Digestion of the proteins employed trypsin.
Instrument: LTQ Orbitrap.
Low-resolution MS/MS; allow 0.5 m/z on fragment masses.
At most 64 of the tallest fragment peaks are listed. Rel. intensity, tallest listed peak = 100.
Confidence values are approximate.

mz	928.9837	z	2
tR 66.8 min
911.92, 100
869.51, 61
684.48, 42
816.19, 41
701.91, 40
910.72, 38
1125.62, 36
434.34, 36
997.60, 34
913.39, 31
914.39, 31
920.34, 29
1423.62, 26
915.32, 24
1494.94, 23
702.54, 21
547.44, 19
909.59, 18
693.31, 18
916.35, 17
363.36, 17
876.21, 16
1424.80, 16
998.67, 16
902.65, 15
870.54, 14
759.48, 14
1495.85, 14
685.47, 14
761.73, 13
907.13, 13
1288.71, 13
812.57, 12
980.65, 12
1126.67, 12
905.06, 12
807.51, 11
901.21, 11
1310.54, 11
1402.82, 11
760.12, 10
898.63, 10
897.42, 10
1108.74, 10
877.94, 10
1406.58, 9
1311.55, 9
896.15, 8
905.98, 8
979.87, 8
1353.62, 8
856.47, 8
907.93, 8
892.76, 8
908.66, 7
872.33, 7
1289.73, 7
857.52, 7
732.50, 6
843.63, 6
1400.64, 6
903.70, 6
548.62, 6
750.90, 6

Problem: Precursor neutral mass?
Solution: It is 1855.953 Da, since (m/z − 1.00728) × 2 gives that value.

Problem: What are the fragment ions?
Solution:
- y3 +STR, 363.36
- y4 +A, 434.34
- y5 +L, 547.44
- y6 +H, 684.48
- y7 +Q, 812.57
- y8 +G, 869.51
- y9 +Q, 997.60
- y10 +Q, 1125.62
- y11 +Y, 1288.71
- y12 +N, 1402.82
- y12^2+, 701.91
- y13^2+ +D, 759.48
- y14^2+ +L, 816.19
- b6, 732.50
- b13, 1494.94
- b7-NH3, 843.63
- parent-H2O^2+, 920.34
- y5 isotope, 548.62
- y6 isotope, 685.47
- y8 isotope, 870.54
- y9 isotope, 998.67
- y10 isotope, 1126.67
- y11 isotope, 1289.73
- b13 isotope, 1495.85

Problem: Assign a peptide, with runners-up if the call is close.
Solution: LLLDNYQQGQHLASTR
P(correct): 0.99

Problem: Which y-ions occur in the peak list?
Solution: y3, y4, y5, y6, y7, y8, y9, y10, y11, y12, y13 and y14.

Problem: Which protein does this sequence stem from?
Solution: DNA repair/transcription protein MET18/MMS19 (MET18, P40469), residues 129 to 144.